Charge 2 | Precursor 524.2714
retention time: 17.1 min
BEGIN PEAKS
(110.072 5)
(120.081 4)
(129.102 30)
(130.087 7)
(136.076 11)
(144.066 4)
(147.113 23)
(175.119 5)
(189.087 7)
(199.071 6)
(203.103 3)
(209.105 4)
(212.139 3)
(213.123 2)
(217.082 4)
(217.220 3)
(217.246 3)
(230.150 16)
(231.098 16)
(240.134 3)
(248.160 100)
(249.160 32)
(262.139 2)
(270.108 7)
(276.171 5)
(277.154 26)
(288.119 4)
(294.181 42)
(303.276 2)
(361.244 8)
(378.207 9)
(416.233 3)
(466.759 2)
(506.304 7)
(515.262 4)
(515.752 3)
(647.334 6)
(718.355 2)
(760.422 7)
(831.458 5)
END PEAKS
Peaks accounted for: y1 +K = 147.113, y2 +D = 262.139, y5 +EQK = 647.334, y6 +L = 760.422, y7 +A = 831.458, y7^2 = 416.233, y8^2 +T = 466.759, b2 +DT = 217.082, b3 +A = 288.119, y1-18 = 129.102, y1-17 = 130.087, b2-18 = 199.071, b3-18 = 270.108, a2 = 189.087, parent-18^2 = 515.262, parent-17^2 = 515.752
Candidates:
1. DTALEQKDK 99%
Formula: C43H74N12O18
Monoisotopic mass: 1046.5244 Da
Error: +3.7 ppm
Explained intensity: 28%
Precursor neutral mass: 1046.528 Da
Residues the ladder does not order: E5-K7

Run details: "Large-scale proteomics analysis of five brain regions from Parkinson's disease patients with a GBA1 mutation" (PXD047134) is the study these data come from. The sample analysed here came from Homo sapiens. The peptides result from digestion with trypsin. MS/MS on Q Exactive HF, fragmentation by HCD.